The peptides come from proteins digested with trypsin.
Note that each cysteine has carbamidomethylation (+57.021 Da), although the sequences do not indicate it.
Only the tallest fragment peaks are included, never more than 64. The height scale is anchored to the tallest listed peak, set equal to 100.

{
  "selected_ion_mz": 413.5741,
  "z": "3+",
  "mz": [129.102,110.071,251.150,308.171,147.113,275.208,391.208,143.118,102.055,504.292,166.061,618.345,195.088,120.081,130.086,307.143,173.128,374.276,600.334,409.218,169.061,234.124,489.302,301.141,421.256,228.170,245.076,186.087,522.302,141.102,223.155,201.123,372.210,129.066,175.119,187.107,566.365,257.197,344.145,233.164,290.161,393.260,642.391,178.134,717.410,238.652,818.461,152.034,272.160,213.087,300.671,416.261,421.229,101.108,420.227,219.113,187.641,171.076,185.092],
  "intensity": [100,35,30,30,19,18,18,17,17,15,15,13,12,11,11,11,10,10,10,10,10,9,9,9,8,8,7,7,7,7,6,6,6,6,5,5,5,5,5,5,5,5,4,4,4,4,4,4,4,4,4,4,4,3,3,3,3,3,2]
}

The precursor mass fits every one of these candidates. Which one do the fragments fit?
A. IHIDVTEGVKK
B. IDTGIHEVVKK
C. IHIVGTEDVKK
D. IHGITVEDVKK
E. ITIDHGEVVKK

The answer is D. Matches among the b and y ions: 5 for A, 4 for B, 7 for C, 12 for D and 4 for E.

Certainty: almost certain, 99%
Annotated peaks: y1 = 147.11 | y2 = 275.21 | y3 = 374.28 | y3++ = 187.64 | y4 = 489.30 | y5 = 618.35 | y6 = 717.41 | y7 = 818.46 | b2 = 251.15 | b3 = 308.17 | b4 = 421.26 | b5 = 522.30 | y1-H2O = 129.10 | y1-NH3 = 130.09 | y2-H2O = 257.20 | y5-H2O = 600.33 | y5-H2O++ = 300.67 | b3-H2O = 290.16 | b5-H2O = 504.29 | a2 = 223.16 | a4 = 393.26 | GIT internal = 272.16 | VED internal = 344.15 | HGIT internal = 409.22 | Imm-K = 101.11 | Imm-E = 102.06 | Imm-H = 110.07